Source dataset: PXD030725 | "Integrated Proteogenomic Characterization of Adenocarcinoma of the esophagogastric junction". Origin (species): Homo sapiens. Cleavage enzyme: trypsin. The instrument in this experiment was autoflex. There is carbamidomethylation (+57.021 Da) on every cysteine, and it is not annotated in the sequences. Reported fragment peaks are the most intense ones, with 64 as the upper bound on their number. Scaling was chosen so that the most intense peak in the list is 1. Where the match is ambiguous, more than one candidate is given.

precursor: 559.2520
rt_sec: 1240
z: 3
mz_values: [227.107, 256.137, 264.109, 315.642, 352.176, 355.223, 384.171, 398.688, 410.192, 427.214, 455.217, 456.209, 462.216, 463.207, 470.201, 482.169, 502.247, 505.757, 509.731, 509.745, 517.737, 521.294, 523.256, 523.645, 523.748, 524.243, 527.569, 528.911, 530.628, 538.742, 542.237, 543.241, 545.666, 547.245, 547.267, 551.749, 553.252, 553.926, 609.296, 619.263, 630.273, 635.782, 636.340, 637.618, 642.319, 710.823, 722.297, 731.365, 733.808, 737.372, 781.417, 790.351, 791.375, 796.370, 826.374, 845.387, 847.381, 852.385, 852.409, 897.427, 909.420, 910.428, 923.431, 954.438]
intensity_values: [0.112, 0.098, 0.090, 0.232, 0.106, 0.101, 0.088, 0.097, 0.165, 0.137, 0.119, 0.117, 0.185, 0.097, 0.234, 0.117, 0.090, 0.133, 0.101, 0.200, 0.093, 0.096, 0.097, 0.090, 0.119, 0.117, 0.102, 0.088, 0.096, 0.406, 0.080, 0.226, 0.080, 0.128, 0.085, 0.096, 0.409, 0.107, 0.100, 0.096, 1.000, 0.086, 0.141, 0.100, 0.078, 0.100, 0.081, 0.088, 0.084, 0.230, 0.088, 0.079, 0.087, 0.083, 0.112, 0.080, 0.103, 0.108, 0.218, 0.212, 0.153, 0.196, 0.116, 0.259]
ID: PWRPAEDGHSHACR (80%)
Fragment assignments:
mz,ion
543.241,y4
630.273,y5
315.642,y5^2
384.171,y6^2
470.201,y8^2
737.372,b6
852.409,b7
909.420,b8
455.217,b8^2
523.748,b9^2
635.782,b11^2
553.252,p-18^3